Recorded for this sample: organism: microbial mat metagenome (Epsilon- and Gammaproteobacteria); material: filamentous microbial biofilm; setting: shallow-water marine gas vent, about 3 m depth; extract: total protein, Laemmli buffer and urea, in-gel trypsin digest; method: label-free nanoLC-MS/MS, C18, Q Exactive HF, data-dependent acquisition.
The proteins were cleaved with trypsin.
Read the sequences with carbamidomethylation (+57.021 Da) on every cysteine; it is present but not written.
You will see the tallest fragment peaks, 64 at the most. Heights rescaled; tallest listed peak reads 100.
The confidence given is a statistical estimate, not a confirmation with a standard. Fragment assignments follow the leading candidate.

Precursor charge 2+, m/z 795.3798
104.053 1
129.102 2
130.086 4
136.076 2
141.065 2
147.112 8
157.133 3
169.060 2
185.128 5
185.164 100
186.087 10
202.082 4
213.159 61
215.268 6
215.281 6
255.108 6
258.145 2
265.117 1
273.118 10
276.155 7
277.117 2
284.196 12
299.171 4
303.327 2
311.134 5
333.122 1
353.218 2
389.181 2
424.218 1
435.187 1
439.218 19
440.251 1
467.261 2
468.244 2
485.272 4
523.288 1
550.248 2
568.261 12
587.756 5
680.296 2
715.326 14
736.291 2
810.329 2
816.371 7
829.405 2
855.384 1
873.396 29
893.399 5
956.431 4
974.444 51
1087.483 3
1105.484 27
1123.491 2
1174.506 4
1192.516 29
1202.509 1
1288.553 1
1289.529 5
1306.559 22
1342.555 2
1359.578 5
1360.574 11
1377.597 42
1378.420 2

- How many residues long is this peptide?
  14 residues in total.

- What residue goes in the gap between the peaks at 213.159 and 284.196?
  The peaks are 71.037 apart, matching alanine (A) with residue mass 71.037.

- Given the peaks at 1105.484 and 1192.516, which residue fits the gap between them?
  Between the peaks lies a gap of 87.032, matching serine (S), for which the residue mass is 87.032.

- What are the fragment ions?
  a2 185.164 | b2 213.159 | y8 974.444 | y12 1377.597 | y7 873.396 | y10 1192.516 | y9 1105.484 | y11 1306.559 | y3 439.218 | y5 715.326 | b3 284.196 | y4 568.261 | y12-NH3 1360.574 | ANS internal 273.118 | AN internal 186.087 | y1 147.112 | y6 816.371 | y2 276.155 | ANS-H2O internal 255.108 | y10-H2O^2 587.756 | IA internal 185.128 | y12-H2O 1359.578 | y11-NH3 1289.529 | y1-NH3 130.086 | NS internal 202.082 | y10-H2O 1174.506 | IAN internal 299.171 | y8-H2O 956.431 | b5 485.272 | IA-CO internal 157.133 | y9-H2O 1087.483 | y2-H2O 258.145 | imm(Y) 136.076 | FE internal 277.117 | b5-NH3 468.244 | y1-H2O 129.102 | b5-H2O 467.261 | y4-H2O 550.248 | y12-H2O^2 680.296 | GTFE internal 435.187 | imm(M) 104.053 | y11-H2O 1288.553 | NSM internal 333.122 | y7-H2O 855.384

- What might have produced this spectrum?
  * VIANSMTGTFEYEK (prob. 0.99)

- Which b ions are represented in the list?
  b2, b3 and b5.

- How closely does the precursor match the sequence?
  The error is +0.5 ppm relative to the theoretical m/z of 795.3794.

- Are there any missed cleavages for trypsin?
  The peptide contains none.

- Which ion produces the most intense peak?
  mz=185.164; ion=a2; description=the first 2 residues (VI), charge 1+, minus CO